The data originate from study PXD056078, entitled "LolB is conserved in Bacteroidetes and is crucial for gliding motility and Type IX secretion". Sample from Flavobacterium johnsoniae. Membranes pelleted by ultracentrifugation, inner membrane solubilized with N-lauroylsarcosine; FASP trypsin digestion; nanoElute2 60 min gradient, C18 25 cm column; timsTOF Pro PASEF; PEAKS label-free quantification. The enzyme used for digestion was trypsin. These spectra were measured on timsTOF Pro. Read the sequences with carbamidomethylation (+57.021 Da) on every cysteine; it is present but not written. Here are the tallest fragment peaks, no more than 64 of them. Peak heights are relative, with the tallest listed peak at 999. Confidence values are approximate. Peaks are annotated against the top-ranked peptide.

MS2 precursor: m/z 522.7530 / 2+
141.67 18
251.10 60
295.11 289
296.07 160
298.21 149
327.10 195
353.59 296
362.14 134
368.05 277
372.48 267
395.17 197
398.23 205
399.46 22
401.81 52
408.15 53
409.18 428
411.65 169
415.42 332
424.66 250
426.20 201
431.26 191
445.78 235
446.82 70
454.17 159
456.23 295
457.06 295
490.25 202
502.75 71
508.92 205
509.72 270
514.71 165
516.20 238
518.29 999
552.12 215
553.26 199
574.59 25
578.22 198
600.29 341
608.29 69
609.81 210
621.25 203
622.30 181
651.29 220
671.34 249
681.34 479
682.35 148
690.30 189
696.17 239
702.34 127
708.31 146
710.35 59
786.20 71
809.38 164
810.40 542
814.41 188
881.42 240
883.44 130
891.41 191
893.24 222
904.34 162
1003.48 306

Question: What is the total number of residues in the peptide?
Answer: Its length is 9 residues.

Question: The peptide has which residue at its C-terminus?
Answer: Lysine, K.

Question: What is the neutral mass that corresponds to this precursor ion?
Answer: 1043.491 Da, found by subtracting 1.00728 from the m/z and multiplying the difference by 2.

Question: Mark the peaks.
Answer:
y4	431.26
y5	518.29
y7	810.40
y8	881.42

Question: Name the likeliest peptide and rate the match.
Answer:
* YAEYSGNLK [high]

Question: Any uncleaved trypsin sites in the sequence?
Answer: No site was missed.

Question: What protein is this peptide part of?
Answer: OstA-like protein (SAMN05444388_105340, A0A1M7BB71), residues 102 to 110 (shared; other genes: 1).

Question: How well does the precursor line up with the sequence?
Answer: Error in ppm: -0.9 (calculated m/z 522.7535).